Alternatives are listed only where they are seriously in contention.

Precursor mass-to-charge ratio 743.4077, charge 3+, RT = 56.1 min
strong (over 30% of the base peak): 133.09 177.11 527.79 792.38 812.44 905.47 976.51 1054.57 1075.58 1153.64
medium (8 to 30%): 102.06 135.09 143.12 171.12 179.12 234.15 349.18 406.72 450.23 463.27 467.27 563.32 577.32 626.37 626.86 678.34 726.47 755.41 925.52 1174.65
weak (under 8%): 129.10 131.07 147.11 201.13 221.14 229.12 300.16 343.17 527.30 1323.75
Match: RIQEVEGIEVVAINDLTDSK
Confidence: very high
Close rivals: n/a
Modifications: none; Explained intensity: 76%; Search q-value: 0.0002; From protein: Glyceraldehyde-3-phosphate dehydrogenase (gap, A0AAW9JVP1); Taxon: Carnobacterium maltaromaticum; Precursor neutral mass: 2227.201 Da; Stretches of unproven order: R1-E4
Annotation: 102.06 (immonium E) | 129.10 (y1-H2O) | 143.12 (int GI-CO) | 147.11 (y1) | 171.12 (int GI) | 201.13 (int EV-CO) | 229.12 (int EV) | 234.15 (y2) | 300.16 (int EGI) | 343.17 (int IND) | 349.18 (y3) | 406.72 (b7^2) | 450.23 (y4) | 463.27 (b8^2) | 527.30 (b4) | 527.79 (b9^2) | 563.32 (y5) | 577.32 (b10^2) | 626.37 (b5) | 626.86 (b11^2) | 678.34 (y6) | 755.41 (b6) | 792.38 (y7) | 812.44 (b7) | 905.47 (y8) | 925.52 (b8) | 976.51 (y9) | 1054.57 (b9) | 1075.58 (y10) | 1153.64 (b10) | 1174.65 (y11) | 1323.75 (b12)

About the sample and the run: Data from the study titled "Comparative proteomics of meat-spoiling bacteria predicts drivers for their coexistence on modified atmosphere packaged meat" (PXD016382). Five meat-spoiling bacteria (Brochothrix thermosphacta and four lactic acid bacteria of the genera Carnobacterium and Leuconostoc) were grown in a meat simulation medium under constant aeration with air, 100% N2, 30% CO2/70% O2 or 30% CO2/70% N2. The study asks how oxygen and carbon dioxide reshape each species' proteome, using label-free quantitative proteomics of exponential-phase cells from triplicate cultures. Sample details: material: bacterial cells; medium: meat simulation medium; time: exponential growth phase. The digestion used trypsin. Fragment spectra were generated by HCD and measured on Q Exactive HF-X.